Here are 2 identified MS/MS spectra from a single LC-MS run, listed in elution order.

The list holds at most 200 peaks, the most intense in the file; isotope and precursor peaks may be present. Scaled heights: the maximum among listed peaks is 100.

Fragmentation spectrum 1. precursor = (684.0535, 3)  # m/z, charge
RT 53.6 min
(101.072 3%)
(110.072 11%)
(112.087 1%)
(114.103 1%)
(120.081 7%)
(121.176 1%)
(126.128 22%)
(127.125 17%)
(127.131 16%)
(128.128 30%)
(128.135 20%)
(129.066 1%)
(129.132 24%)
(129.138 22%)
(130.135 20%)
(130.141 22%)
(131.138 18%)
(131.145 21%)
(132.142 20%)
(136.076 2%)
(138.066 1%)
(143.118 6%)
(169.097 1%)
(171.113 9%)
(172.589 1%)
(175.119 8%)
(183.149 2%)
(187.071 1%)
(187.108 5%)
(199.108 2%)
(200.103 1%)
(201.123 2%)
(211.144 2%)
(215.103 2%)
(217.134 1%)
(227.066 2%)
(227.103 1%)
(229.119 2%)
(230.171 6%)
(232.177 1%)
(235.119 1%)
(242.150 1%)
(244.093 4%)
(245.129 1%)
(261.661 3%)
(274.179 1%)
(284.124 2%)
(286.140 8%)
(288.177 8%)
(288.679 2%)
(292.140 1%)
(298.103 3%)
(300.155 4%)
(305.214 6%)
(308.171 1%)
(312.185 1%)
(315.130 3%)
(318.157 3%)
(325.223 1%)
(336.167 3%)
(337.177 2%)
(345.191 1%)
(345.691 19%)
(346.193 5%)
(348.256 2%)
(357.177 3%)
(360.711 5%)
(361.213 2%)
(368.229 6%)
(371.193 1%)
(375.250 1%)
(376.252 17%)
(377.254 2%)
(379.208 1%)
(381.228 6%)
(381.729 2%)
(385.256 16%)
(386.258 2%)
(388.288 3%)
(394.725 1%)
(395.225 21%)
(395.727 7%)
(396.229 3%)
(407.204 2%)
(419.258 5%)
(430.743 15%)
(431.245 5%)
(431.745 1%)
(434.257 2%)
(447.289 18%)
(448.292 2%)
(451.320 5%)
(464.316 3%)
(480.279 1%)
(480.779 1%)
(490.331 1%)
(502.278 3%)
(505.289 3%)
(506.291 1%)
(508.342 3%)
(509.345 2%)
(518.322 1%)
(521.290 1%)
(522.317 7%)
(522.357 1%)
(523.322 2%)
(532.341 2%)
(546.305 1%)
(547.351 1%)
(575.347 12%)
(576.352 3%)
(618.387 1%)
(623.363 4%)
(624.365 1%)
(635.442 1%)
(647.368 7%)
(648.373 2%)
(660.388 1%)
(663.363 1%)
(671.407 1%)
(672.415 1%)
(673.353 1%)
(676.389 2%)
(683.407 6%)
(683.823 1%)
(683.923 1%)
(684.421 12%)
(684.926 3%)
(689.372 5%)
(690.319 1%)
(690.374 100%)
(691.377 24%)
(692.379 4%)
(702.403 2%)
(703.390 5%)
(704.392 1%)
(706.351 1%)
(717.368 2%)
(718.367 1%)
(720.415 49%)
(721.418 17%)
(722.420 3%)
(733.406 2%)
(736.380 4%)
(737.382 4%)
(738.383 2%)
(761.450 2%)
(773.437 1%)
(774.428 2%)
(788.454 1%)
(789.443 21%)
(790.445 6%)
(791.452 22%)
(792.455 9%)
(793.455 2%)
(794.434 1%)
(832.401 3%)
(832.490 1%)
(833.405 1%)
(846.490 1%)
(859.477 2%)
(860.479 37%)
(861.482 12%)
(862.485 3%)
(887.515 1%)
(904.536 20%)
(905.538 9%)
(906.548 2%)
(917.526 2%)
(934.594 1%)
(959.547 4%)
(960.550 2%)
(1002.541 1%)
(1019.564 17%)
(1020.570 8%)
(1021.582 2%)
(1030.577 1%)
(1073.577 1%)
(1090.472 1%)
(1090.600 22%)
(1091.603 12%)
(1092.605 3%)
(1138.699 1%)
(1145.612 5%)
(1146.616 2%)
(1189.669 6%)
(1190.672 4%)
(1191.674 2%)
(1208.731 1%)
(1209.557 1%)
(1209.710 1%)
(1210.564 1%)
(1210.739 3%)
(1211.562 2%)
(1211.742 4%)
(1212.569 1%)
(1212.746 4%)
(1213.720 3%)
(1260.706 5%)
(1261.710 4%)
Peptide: [TMTpro]-AAQDVAVADLAPTHPIR selected as M+1
Confidence in the match: confident
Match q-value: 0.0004
Organism: Arabidopsis thaliana
Marked peaks: 690.374 [b4], 720.415 [y6], 860.479 [b6], 128.128 [reporter ion], 129.132 [reporter ion], 691.377 [b4+i], 791.452 [y7], 130.141 [reporter ion], 1090.600 [y10], 129.138 [reporter ion], 126.128 [reporter ion], 131.145 [reporter ion], 789.443 [b5], 130.135 [reporter ion], 132.142 [reporter ion], 128.135 [reporter ion], 904.536 [y8], 131.138 [reporter ion], 447.289 [b2], 127.125 [reporter ion], 721.418 [y6+i], 1019.564 [y9], 376.252 [b1], 385.256 [y3], 127.131 [reporter ion], 575.347 [b3], 1091.603 [y10+i], 861.482 [b6+i], 110.072 [Imm-H], 905.538 [y8+i], 171.113 [VA internal], 792.455 [y7+i], 175.119 [y1], 286.140 [DVA internal], 1020.570 [y9+i], 522.317 [y4], 143.118 [VA-CO internal], 790.445 [b5+i], 305.214 [tag ion], 1189.669 [y11], 368.229 [y3-NH3], 1145.612 [b9], 1260.706 [y12], 360.711 [y6^2], 187.108 [DV-CO internal], 703.390 [y6-NH3], 1190.672 [y11+i], 244.093 [QD internal], 692.379 [b4+2i], 623.363 [y5], 959.547 [b7], 300.155 [ADL internal], 1261.710 [y12+i], 336.167 [PTH internal], 315.130 [AQD internal], 722.420 [y6+2i], 261.661 [y4^2], 505.289 [y4-NH3], 1092.605 [y10+2i], 318.157 [PTH-H2O internal], 101.072 [Imm-Q], 357.177 [AVAD internal], 576.352 [b3+i], 862.485 [b6+2i], 386.258 [y3+i], 448.292 [b2+i], 201.123 [DL-CO internal], 199.108 [PT internal], 761.450 [a5], 1146.616 [b9+i], 361.213 [y6^2+i], 183.149 [PI-CO internal], 229.119 [DL internal], 1021.582 [y9+2i], 774.428 [y7-NH3], 906.548 [y8+2i], 348.256 [a1], 702.403 [y6-H2O], 407.204 [APTH internal], 211.144 [PI internal], 215.103 [DV internal], 793.455 [y7+2i], 377.254 [b1+i], 960.550 [b7+i], 523.322 [y4+i], 1191.674 [y11+2i], 704.392 [y6-NH3+i], 1002.541 [y9-NH3], 1073.577 [y10-NH3], 242.150 [AVA internal], 371.193 [ADLA internal], 1030.577 [b8], 832.490 [a6], 546.305 [PTHPI internal], 547.351 [a3], 624.365 [y5+i], 773.437 [y7-H2O], 112.087 [Imm-R-NH3], 235.119 [HP internal], 673.353 [b4-NH3], 887.515 [y8-NH3], 506.291 [y4-NH3+i], 200.103 [AQ internal], 312.185 [y5^2], 169.097 [AP internal], 187.071 [AD internal]

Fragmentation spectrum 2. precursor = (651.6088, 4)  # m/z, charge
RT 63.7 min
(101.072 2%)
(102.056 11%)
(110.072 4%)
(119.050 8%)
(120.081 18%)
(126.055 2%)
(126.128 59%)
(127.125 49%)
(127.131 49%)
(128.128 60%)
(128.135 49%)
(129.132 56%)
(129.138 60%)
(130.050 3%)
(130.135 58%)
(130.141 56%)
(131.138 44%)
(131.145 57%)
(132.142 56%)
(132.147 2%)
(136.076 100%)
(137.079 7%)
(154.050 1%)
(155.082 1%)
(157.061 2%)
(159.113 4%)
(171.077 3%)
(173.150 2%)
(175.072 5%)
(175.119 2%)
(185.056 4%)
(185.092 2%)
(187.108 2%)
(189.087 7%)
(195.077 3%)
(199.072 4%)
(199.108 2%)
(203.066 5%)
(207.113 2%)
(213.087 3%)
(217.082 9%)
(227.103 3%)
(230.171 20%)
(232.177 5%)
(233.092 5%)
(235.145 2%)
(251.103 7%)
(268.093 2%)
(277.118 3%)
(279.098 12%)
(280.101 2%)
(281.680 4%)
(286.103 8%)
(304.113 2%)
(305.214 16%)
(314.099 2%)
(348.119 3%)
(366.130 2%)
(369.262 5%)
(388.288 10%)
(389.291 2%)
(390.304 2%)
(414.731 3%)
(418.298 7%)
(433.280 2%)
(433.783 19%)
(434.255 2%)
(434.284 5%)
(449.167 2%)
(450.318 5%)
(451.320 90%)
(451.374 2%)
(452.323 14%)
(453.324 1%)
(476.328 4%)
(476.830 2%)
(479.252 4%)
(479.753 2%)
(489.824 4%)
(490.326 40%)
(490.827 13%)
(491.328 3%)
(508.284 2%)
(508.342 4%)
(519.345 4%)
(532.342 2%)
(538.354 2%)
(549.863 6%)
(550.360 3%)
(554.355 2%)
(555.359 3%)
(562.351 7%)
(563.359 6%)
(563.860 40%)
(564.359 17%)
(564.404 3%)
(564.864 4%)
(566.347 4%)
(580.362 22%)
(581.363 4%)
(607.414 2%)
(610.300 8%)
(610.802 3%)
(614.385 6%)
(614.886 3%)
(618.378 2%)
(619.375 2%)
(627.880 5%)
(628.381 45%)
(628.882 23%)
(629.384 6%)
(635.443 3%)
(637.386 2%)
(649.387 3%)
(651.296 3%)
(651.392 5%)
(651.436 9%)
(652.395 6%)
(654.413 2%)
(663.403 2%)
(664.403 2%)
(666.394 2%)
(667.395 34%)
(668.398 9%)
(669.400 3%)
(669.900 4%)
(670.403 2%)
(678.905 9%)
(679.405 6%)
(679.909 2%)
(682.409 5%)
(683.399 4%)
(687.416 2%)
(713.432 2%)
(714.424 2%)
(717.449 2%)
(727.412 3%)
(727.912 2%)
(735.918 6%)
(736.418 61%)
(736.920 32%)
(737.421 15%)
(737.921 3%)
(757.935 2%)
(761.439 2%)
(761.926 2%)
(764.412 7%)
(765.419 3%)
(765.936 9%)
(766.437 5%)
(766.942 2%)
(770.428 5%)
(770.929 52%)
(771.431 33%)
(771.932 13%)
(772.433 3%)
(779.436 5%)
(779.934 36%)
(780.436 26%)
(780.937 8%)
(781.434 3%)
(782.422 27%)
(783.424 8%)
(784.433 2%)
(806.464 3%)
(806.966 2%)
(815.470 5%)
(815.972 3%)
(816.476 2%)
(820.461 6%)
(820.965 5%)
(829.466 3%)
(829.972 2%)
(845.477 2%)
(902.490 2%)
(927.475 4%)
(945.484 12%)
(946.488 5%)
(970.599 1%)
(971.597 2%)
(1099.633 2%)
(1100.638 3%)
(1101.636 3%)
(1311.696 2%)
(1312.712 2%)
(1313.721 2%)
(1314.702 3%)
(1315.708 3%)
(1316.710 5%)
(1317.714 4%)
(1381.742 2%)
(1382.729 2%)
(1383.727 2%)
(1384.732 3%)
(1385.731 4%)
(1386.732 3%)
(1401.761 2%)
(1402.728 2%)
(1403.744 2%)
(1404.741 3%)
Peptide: [TMTpro]-K[TMTpro]ELFETDSVYDSEK[TMTpro] selected as M+1
Confidence in the match: confident
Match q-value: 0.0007
Marked peaks: 136.076 [Imm-Y], 451.320 [y1], 736.418 [b7^2], 128.128 [reporter ion], 129.138 [reporter ion], 126.128 [reporter ion], 130.135 [reporter ion], 131.145 [reporter ion], 129.132 [reporter ion], 130.141 [reporter ion], 132.142 [reporter ion], 770.929 [b8-H2O^2], 127.125 [reporter ion], 128.135 [reporter ion], 127.131 [reporter ion], 628.381 [b5^2], 131.138 [reporter ion], 490.326 [b3^2], 563.860 [b4^2], 779.934 [b8^2], 667.395 [y3], 771.431 [b8-H2O^2+i], 736.920 [b7^2+i], 782.422 [y4], 780.436 [b8^2+i], 628.882 [b5^2+i], 580.362 [y2], 433.783 [b2^2], 120.081 [Imm-F], 564.359 [b4^2+i], 305.214 [tag ion], 737.421 [b7^2+2i], 452.323 [y1+i], 490.827 [b3^2+i], 771.932 [b8-H2O^2+2i], 945.484 [y5], 279.098 [YD internal], 102.056 [Imm-E], 678.905 [b6^2], 668.398 [y3+i], 217.082 [TD internal], 780.937 [b8^2+2i], 783.424 [y4+i], 286.103 [TDS-H2O internal], 251.103 [YD-CO internal], 764.412 [y4-H2O], 562.351 [y2-H2O], 137.079 [Imm-Y+i], 189.087 [TD-CO internal], 629.384 [b5^2+2i], 679.405 [b6^2+i], 563.359 [y2-H2O+i], 820.461 [b9-H2O^2], 203.066 [DS internal], 175.072 [DS-CO internal], 434.284 [b2^2+i], 946.488 [y5+i], 820.965 [b9-H2O^2+i], 369.262 [b1^2], 581.363 [y2+i], 199.072 [TD-H2O internal], 669.900 [b6-H2O^2], 281.680 [y2-H2O^2], 927.475 [y5-H2O], 185.056 [DS-H2O internal], 159.113 [SV-CO internal], 564.864 [b4^2+2i], 829.466 [b9^2], 781.434 [b8^2+3i], 277.118 [FE internal], 727.412 [b7-H2O^2], 649.387 [y3-H2O], 765.419 [y4-H2O+i], 772.433 [b8-H2O^2+3i], 669.400 [y3+2i], 348.119 [YDS-H2O internal], 737.921 [b7^2+3i], 491.328 [b3^2+2i], 670.403 [b6-H2O^2+i], 679.909 [b6^2+2i], 619.375 [b5-H2O^2], 366.130 [YDS internal], 829.972 [b9^2+i], 727.912 [b7-H2O^2+i], 132.147 [reporter ion], 187.108 [SV internal], 902.490 [b10-NH3^2], 280.101 [YD internal+i], 304.113 [TDS internal], 784.433 [y4+2i], 453.324 [y1+2i]

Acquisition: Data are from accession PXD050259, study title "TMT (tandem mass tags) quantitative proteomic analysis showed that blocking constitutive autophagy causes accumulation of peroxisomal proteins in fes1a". This one is from Arabidopsis thaliana. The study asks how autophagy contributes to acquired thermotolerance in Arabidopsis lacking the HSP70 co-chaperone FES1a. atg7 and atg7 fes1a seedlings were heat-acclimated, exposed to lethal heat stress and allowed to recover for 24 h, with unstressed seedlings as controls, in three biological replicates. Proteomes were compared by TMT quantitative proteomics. Conditions of this sample: material: seedlings; medium: MS solid medium. Protease: trypsin. Note that the data were acquired on Q Exactive HF with HCD fragmentation.